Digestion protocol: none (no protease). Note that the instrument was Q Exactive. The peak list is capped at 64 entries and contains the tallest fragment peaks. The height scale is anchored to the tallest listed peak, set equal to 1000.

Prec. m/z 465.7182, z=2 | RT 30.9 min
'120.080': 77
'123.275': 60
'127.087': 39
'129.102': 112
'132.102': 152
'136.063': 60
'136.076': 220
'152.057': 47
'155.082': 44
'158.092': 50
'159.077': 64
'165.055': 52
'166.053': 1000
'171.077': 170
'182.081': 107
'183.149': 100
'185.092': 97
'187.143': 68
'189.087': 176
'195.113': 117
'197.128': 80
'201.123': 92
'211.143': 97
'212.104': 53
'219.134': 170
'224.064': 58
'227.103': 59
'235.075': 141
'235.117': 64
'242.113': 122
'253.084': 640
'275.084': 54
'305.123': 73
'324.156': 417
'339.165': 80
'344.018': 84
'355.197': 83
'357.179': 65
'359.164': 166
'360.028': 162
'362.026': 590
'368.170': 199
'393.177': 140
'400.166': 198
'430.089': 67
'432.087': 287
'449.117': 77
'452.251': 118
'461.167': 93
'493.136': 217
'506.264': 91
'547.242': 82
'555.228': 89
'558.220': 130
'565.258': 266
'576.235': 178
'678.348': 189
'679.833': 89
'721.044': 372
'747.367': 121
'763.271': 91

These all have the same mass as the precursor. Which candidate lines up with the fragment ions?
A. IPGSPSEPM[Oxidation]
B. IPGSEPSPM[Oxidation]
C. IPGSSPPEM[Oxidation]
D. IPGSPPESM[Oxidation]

Candidate D.

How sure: 99%
Peak annotations:
* 166.053 = y1
* 183.149 = a2
* 189.087 = y2-CH4SO
* 211.143 = b2
* 235.075 = y2-H2O
* 242.113 = internal PGS
* 253.084 = y2
* 324.156 = internal PPE
* 339.165 = internal PGSP
* 355.197 = b4
* 452.251 = b5
* 461.167 = y4-H2O
* 558.220 = y5-H2O
* 565.258 = internal PGSPPE
* 576.235 = y5
* 678.348 = b7
* 747.367 = b8-H2O